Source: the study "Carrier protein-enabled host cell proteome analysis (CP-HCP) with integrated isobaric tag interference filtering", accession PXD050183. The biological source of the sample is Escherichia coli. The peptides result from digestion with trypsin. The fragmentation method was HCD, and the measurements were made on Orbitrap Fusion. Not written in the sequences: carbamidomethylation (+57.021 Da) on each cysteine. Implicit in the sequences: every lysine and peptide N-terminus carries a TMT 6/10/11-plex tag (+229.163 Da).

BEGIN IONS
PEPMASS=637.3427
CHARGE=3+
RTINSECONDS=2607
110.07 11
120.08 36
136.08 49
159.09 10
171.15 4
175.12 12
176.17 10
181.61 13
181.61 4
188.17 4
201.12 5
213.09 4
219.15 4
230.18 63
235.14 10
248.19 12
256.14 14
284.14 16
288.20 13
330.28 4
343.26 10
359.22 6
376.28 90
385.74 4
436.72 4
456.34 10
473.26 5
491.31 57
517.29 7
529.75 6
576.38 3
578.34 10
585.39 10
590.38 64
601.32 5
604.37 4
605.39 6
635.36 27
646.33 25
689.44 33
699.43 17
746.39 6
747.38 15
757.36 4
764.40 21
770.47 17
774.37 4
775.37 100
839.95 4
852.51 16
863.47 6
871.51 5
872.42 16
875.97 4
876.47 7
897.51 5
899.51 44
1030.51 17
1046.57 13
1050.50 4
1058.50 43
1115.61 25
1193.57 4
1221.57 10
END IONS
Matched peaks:
mz,ion
376.28,y1
491.31,y2
590.38,y3
689.44,y4
852.51,y5
359.22,b1
517.29,b3
646.33,b4
775.37,b5
872.42,b6
1058.50,b7
1221.57,b8
757.36,b5-H2O
747.38,a5
1030.51,a7
256.14,int. PW-CO
284.14,int. PW
136.08,imm. Y
159.09,imm. W
Possible identities:
- EGTEEPWYVVDK 99%
Modifications: only the fixed ones
Formula: C82[13C]8H134N16[15N]2O27
Monoisotopic mass: 1908.9875 Da
Bonds covered: 10 of 11
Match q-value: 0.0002
From protein: tRNA-specific 2-thiouridylase MnmA (mnmA, Q8X735)
Protein positions: 253-264
Species: Escherichia coli
Observed mass: 1909.006 Da